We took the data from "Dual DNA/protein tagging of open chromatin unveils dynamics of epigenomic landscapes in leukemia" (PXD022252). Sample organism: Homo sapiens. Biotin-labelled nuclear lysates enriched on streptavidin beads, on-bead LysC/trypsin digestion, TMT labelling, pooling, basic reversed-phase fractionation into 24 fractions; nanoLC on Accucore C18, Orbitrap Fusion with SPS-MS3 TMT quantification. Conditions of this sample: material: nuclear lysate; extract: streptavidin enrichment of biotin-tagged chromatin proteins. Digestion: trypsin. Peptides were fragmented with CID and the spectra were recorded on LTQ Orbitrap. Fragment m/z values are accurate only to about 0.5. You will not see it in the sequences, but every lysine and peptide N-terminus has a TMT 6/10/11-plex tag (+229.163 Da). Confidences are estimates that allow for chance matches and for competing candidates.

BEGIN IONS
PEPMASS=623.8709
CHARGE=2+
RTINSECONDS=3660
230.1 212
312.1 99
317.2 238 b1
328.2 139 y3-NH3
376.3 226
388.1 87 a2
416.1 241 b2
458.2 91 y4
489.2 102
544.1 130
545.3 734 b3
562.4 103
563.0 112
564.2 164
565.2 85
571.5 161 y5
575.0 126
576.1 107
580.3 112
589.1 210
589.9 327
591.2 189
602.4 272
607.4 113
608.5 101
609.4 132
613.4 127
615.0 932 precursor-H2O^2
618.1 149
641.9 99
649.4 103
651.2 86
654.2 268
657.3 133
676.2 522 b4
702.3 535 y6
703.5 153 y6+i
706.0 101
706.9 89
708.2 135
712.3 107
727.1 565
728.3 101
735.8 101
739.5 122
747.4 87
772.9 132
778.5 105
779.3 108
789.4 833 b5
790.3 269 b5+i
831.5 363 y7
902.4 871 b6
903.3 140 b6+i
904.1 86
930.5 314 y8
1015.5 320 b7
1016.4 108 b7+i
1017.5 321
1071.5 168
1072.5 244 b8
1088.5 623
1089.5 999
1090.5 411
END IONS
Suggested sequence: SVEMLILGR
How sure: high, 99%
PTMs: only the fixed ones
Mass error: -3.6 ppm
Explained intensity: 47%
Bond coverage: 8 of 8
Observed mass: 1245.727 Da
Residues the ladder does not order: none